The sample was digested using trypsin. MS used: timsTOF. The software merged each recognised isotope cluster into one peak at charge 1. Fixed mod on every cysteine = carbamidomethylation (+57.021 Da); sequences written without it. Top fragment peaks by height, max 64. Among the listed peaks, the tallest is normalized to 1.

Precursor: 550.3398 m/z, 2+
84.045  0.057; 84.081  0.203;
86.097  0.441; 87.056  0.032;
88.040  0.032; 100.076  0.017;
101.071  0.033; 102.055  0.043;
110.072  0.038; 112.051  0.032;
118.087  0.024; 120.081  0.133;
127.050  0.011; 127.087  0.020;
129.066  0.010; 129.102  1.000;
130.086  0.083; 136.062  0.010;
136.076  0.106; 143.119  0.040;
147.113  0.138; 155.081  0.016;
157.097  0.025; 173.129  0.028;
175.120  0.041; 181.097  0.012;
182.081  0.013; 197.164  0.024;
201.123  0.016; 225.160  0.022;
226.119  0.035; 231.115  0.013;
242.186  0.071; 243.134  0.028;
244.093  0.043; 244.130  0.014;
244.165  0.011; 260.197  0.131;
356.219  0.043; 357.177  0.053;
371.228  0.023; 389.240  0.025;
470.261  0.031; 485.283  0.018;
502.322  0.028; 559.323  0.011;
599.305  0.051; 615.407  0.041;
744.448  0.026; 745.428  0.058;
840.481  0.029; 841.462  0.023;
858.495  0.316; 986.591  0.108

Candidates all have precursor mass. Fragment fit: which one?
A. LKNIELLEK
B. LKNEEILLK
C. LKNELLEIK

Final answer: C, LKNELLEIK. The counts of b and y ions that match are 8 for A, 8 for B and 11 for C.

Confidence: very strong
Peak annotations:
imm E-H2O 84.045
imm K-NH3 84.081
imm L/I 86.097
imm N 87.056
imm E 102.055
y1-H2O 129.102
y1-NH3 130.086
y1 147.113
b2-NH3 225.160
b2 242.186
y2 260.197
b6^2 356.219
internal-NEL 357.177
y3-H2O 371.228
y3 389.240
internal-NELL 470.261
y8-NH3^2 485.283
y4 502.322
y5 615.407
y6 744.448
b7 840.481
y7-NH3 841.462
y7 858.495
y8 986.591